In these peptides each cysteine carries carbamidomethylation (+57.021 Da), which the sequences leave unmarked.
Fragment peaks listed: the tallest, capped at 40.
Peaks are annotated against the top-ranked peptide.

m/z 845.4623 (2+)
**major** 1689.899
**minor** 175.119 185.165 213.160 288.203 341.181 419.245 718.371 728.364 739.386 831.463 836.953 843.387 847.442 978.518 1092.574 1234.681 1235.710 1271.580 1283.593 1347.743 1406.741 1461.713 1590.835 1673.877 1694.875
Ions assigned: 175.119: y1 | 288.203: y2 | 718.371: y6 | 831.463: y7 | 978.518: y8 | 1092.574: y9 | 1234.681: y10 | 1406.741: y12 | 739.386: y13(2+) | 1590.835: y14 | 213.160: b2 | 185.165: a2 | 836.953: p-NH3(2+)
Sequences that fit: {"VLAGDK[+14.0157]NFITAEELR": 0.90}
Theoretical neutral mass: 1688.9097 Da
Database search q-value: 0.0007
Species: Homo sapiens
Stretches of unproven order: G4-D5, T10-E13

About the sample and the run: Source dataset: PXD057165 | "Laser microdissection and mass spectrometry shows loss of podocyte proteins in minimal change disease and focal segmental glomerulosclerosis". Origin (species): Homo sapiens. The sample: material: kidney glomeruli (laser-microdissected, FFPE biopsy); clinical group: primary focal segmental glomerulosclerosis. Proteins were cut into peptides with trypsin. Acquired on Q Exactive.